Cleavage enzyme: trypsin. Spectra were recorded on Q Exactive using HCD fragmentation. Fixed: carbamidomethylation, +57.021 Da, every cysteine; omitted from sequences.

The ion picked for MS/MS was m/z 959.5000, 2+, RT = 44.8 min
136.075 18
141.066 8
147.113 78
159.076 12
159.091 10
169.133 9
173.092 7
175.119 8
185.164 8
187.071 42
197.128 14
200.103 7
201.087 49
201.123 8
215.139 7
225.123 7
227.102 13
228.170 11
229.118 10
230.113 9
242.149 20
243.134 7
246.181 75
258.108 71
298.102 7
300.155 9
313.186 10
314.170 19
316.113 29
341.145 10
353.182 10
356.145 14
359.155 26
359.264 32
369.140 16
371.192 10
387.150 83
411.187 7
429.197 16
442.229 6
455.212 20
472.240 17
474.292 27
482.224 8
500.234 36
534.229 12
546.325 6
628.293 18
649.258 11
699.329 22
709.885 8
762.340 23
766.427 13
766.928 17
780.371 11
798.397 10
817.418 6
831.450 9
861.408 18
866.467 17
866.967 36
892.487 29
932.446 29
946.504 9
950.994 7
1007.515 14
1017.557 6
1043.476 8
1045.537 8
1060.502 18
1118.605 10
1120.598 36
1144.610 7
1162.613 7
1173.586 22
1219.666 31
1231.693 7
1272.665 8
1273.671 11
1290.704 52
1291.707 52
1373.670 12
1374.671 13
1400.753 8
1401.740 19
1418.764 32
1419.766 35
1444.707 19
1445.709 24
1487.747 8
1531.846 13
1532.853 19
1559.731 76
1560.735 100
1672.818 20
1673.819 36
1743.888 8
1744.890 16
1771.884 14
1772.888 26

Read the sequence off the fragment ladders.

The precursor appears at m/z 959.5000 with charge 2+; its neutral mass is 1916.985 Da.

y series, reading in from the C-terminus, initial value water plus a proton (19.018):
y1 147.113: +128.095 = K
y2 246.181: +99.068 = V
y3 359.264: +113.083 = L/I
y4 474.292: +115.028 = D
y(n) 892.487: +418.195 = a gap (residues unknown)
y(n) 1007.515: +115.028 = D
y(n) 1120.598: +113.083 = L/I
y(n) 1219.666: +99.068 = V
y(n) 1290.704: +71.038 = A
y(n) 1418.764: +128.060 = Q
y(n) 1531.846: +113.082 = L/I
From the last y ion up to MH+: 386.15 = a gap (residues unknown)

Starting from a proton (1.007), the b series reads from the N-terminus:
b(n) 187.071: +186.064 = a gap that may be W, or A + D, or E + G (this step gives no order)
b(n) 258.108: +71.037 = A
b(n) 387.150: +129.042 = E
b(n) 500.234: +113.084 = L/I
b(n) 628.293: +128.059 = Q
b(n) 699.329: +71.036 = A
b(n) 798.397: +99.068 = V
b(n) 1444.707: +646.310 = a gap (residues unknown)
b(n) 1559.731: +115.024 = D
b(n) 1672.818: +113.087 = L/I
b(n) 1771.884: +99.066 = V
What is left from the last b ion to MH+ less water: 128.10 = K

Reading, N- to C-terminus: <gap 186.064>AELQAVLD<gap 418.195>DLVK (unresolved stretches are given as masses). I and L are not distinguished.

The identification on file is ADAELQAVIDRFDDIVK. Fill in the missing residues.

AD accounts for the 186.064 gap (calc. 186.064).
RFD accounts for the 418.195 gap (calc. 418.196).
Calculated mass 1916.984 Da; observed 1916.985 Da.

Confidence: almost certain, 99%
Ion assignments: 1560.735 = b14 13C | 387.150 = b4 | 147.113 = y1 | 1559.731 = b14 | 246.181 = y2 | 258.108 = b3 | 1291.707 = y11 13C | 1290.704 = y11 | 201.087 = AE internal | 187.071 = b2 | 1120.598 = y9 | 1673.819 = b15 13C | 500.234 = b5 | 1419.766 = y12 13C | 1418.764 = y12 | 359.264 = y3 | 1219.666 = y10 | 316.113 = DAE internal | 892.487 = y7 | 474.292 = y4 | 359.155 = a4 | 1772.888 = b16 13C | 1445.709 = b13 13C | 699.329 = b7 | 242.149 = LQ internal | 1672.818 = b15 | 1444.707 = b13 | 1532.853 = y13 13C | 314.170 = AEL internal | 1401.740 = y12-NH3 | 628.293 = b6 | 472.240 = a5 | 766.928 = y13^2 13C | 866.467 = y15^2 | 369.140 = b4-H2O | 429.197 = DAEL internal | 1771.884 = b16 | 1007.515 = y8 | 1531.846 = y13 | 766.427 = y13^2 | 534.229 = DRFD internal | 159.076 = a2 | 1273.671 = y11-NH3 | 780.371 = b14^2 | 228.170 = y2-H2O | 371.192 = ELQ internal | 798.397 = b8 | 353.182 = ELQ-H2O internal | 229.118 = ID internal | 313.186 = LQA internal | 230.113 = a3 | 482.224 = b5-H2O | 201.123 = ID-CO internal | 1400.753 = y12-H2O | 1743.888 = a16 | 709.885 = y12^2 | 298.102 = DAE-H2O internal | 215.139 = EL-CO internal | 200.103 = QA internal | 225.123 = EL-H2O internal | 243.134 = EL internal | 173.092 = AE-CO internal | 442.229 = AELQ internal